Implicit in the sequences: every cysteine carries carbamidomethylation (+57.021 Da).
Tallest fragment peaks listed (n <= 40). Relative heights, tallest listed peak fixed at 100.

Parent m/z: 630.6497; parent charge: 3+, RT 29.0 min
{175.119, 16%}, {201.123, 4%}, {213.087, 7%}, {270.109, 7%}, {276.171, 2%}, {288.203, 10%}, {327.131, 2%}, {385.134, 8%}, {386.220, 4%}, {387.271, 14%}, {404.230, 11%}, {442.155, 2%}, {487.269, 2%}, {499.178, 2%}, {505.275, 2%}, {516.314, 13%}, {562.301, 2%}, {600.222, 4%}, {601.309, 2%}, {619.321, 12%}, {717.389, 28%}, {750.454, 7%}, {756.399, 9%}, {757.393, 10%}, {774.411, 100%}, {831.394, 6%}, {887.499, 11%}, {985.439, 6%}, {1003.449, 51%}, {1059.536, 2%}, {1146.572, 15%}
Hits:
1. KFQTGGPDGDLGSNEVLR, probability 99%
Monoisotopic mass: 1888.9279 Da
Precursor mass error: -0.3 ppm
Matched intensity: 88%
Taxon: Leishmania mexicana
Order taken from the database: K1-F2, P7-D8, G9-D10, S13-N14
Explained peaks:
- 175.119: y1
- 288.203: y2
- 387.271: y3
- 516.314: y4
- 717.389: y6
- 774.411: y7
- 887.499: y8
- 1059.536: y10
- 276.171: b2
- 404.230: b3
- 505.275: b4
- 562.301: b5
- 619.321: b6
- 831.394: b8
- 1003.449: b10
- 756.399: y7-18
- 386.220: b3-18
- 487.269: b4-18
- 601.309: b6-18
- 985.439: b10-18
- 213.087: internal-PD
- 270.109: internal-GPD
- 327.131: internal-GGPD
- 385.134: internal-PDGD

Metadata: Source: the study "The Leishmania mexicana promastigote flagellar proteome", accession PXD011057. The sample comes from Leishmania mexicana MHOM/GT/2001/U1103. The study defines the protein composition of the Leishmania mexicana promastigote flagellum. Promastigotes were deflagellated by calcium shock and mechanical shearing; isolated flagella and deflagellated cell bodies were each split into detergent-soluble and detergent-insoluble fractions, and the four fractions were compared by label-free spectral index quantitation (SINQ) to find proteins enriched in each. Sample details: run type: fraction series; time: promastigote stage; material: deflagellated cell bodies; extract: detergent-soluble (1% octylglucoside supernatant); fraction: gel slice 3. Peptides were produced with trypsin as the protease. Instrument for these spectra: Q Exactive.